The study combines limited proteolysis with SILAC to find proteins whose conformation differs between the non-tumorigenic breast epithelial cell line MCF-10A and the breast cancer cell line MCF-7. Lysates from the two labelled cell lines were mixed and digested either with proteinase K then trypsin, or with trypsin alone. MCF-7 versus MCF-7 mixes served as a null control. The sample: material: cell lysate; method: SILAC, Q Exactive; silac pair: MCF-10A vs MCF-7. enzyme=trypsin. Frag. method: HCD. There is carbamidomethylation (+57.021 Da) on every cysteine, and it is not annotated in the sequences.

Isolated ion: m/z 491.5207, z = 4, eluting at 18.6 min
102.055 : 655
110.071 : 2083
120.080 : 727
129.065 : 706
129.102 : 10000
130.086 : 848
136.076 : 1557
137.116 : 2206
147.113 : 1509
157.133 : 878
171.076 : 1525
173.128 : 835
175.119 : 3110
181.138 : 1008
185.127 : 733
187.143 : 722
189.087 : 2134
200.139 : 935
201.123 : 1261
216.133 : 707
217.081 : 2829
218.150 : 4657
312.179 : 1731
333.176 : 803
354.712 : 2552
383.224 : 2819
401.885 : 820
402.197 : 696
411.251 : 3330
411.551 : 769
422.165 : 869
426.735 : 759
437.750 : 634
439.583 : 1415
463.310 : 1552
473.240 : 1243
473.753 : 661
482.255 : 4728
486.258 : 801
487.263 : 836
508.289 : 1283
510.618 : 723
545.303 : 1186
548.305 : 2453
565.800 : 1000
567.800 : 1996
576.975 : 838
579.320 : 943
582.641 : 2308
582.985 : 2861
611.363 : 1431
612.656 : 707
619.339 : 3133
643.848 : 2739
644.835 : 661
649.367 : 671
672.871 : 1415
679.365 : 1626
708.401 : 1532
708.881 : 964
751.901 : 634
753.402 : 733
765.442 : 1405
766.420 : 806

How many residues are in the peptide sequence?
Residue count: 17.

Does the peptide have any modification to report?
No modification to report.

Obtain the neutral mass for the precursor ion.
Take the m/z, subtract 1.00728, multiply what remains by 4, and you get 1962.054 Da.

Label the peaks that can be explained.
147.113 is y1; 218.150 is y2; 333.176 is y3; 548.305 is y5; 619.339 is y6; 753.402 is y13++; 545.303 is y14+++; 217.081 is b2; 567.800 is b9++; 672.871 is b11++; 751.901 is b13++; 582.641 is b15+++; 129.102 is y1-H2O; 130.086 is y1-NH3; 200.139 is y2-H2O; 201.123 is y2-NH3; 189.087 is a2; 487.263 is parent-NH3++++; 402.197 is ASKD internal; 136.076 is immonium Y

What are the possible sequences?
* TDLKKNRDYPLASKDAK: 0.99